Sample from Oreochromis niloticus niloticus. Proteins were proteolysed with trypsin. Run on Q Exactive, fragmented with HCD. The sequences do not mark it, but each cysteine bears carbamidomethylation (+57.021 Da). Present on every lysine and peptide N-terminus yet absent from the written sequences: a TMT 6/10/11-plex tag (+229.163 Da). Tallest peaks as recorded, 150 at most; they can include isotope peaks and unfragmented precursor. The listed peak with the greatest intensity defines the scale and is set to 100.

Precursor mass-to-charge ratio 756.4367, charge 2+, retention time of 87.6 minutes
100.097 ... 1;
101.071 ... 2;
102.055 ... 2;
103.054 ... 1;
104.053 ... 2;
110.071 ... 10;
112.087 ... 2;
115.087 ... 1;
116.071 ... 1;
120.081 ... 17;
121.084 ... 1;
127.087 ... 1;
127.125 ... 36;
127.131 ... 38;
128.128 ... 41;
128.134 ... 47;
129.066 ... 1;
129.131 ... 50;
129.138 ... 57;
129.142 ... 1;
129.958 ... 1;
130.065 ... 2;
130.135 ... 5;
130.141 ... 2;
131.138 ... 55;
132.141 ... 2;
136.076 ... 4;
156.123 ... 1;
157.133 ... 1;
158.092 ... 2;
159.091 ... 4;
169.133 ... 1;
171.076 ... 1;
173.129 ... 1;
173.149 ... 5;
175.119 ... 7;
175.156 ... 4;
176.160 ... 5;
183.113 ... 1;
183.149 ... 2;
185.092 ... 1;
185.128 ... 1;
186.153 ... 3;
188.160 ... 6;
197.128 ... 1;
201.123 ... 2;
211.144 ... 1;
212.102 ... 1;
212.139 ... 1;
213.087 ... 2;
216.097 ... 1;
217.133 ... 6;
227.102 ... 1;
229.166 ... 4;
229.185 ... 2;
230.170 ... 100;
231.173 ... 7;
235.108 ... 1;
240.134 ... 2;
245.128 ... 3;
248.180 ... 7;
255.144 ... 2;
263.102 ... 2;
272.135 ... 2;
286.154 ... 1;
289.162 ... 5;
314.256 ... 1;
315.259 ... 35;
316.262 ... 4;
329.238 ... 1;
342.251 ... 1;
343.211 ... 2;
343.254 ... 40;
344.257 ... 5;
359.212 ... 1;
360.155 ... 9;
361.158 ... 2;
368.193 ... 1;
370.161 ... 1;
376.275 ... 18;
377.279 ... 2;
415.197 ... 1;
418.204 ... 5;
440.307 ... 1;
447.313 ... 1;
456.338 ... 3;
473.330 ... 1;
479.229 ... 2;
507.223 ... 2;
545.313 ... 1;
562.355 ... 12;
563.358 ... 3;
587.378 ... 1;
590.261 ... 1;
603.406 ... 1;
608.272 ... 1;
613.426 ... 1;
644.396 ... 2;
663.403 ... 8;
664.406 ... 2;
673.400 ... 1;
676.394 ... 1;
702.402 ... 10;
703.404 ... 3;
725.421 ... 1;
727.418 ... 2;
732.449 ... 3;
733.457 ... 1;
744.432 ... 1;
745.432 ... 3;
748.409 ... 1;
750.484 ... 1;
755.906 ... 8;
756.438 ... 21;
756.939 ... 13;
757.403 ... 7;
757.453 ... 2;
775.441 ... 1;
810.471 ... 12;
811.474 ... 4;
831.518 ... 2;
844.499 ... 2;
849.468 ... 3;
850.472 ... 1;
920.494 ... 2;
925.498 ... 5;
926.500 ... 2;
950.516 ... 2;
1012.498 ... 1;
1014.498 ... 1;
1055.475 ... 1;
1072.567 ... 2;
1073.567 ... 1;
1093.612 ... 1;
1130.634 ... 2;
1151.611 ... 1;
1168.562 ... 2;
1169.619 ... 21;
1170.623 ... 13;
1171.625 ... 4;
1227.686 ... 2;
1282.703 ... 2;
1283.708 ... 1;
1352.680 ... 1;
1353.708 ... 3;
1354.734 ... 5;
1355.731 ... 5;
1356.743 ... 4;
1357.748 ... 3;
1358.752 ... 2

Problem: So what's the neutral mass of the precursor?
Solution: It comes to 1510.859 Da, via (m/z − 1.00728) × 2.

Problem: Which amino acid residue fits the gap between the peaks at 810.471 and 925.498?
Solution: The match is aspartate (D): gap 115.027, residue mass 115.027.

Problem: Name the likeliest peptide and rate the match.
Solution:
1) LPFDFTWK: very strong, 99%

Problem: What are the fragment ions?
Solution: 376.28 y1, 562.36 y2, 663.40 y3, 810.47 y4, 925.50 y5, 1072.57 y6, 1169.62 y7, 343.25 b1, 440.31 b2, 587.38 b3, 702.40 b4, 849.47 b5, 950.52 b6, 1151.61 y7-H2O, 315.26 a1, 756.44 p²⁺, 360.16 internal PFD, 507.22 internal PFDF, 608.27 internal PFDFT, 120.08 imm. F, 159.09 imm. W, 230.17 whole tag, 127.13 reporter ion, 127.13 reporter ion, 128.13 reporter ion, 128.13 reporter ion, 129.13 reporter ion, 129.14 reporter ion, 129.14 reporter ion, 130.14 reporter ion, 130.14 reporter ion, 131.14 reporter ion, 121.08 imm. F 13C, 132.14 reporter ion 13C, 231.17 whole tag 13C, 316.26 a1 13C, 344.26 b1 13C, 361.16 internal PFD 13C, 377.28 y1 13C, 563.36 y2 13C, 664.41 y3 13C, 703.40 b4 13C, 756.94 p²⁺ 13C, 811.47 y4 13C, 850.47 b5 13C, 926.50 y5 13C, 1073.57 y6 13C, 1170.62 y7 13C, 1171.63 y7 13C2

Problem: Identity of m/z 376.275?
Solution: The ion y1 gives the peak at m/z 376.275; it corresponds to the last residue (K), charge 1+.